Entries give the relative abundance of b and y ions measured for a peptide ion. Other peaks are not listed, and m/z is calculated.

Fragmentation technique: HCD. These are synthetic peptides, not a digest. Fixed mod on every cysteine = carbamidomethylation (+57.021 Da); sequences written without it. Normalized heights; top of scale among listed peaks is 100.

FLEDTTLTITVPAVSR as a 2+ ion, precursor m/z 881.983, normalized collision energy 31
175.119 (4) y1
261.160 (19) b2
262.151 (6) y2
361.219 (1) y3
390.202 (7) b3
505.229 (9) b4
529.309 (64) y5
606.277 (6) b5
628.378 (20) y6
707.325 (5) b6
729.425 (67) y7
820.409 (2) b7
842.509 (44) y8
921.456 (1) b8
943.557 (100) y9
1056.641 (41) y10
1157.689 (32) y11
1258.737 (14) y12
1373.763 (14) y13
1502.806 (10) y14

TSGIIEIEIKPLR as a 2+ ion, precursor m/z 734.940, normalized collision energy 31
175.119 (26) y1
189.087 (9) b2
246.108 (33) b3
359.193 (36) b4
385.256 (35) y3
434.784 (10) y7++
472.277 (8) b5
499.306 (11) y8++
513.351 (21) y4
555.848 (17) y9++
601.319 (10) b6
626.435 (26) y5
640.900 (19) y11++
684.417 (8) y12++
755.477 (58) y6
868.561 (64) y7
997.604 (100) y8
1110.688 (82) y9
1280.794 (13) y11

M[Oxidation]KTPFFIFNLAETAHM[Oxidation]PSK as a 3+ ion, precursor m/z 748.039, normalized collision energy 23
147.113 (4) y1
276.138 (59) b2
331.198 (23) y3
377.185 (48) b3
441.233 (4) b7++
478.233 (6) y4
494.232 (5) y9++
514.767 (4) b8++
571.789 (16) b9++
628.331 (25) b10++
663.849 (5) b11++
681.330 (13) y12++
686.329 (43) y6
737.872 (4) y13++
768.375 (6) b6
778.895 (6) b13++
787.377 (14) y7
814.413 (7) b14++
881.459 (17) b7
882.943 (5) b15++
933.466 (100) y16++
956.460 (17) b16++
983.990 (60) y17++
987.456 (33) y9
1028.527 (32) b8
1048.503 (7) b18++
1100.541 (6) y10

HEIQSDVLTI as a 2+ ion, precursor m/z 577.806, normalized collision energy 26
132.102 (18) y1
233.150 (72) y2
267.109 (6) b2
405.193 (21) b7++
461.735 (9) b8++
508.251 (4) b4
512.259 (38) b9++
710.310 (33) b6
809.379 (100) b7
922.463 (80) b8
1023.511 (14) b9

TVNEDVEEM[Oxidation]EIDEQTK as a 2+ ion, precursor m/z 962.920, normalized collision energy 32
147.113 (17) y1
201.123 (70) b2
248.160 (39) y2
315.166 (41) b3
376.219 (30) y3
444.209 (15) b4
505.262 (48) y4
559.236 (37) b5
620.289 (100) y5
658.304 (7) b6
733.373 (46) y6
862.415 (37) y7
1009.451 (38) y8
1138.493 (47) y9
1267.536 (68) y10
1366.604 (22) y11
1481.631 (19) y12
1610.674 (6) y13
1724.717 (6) y14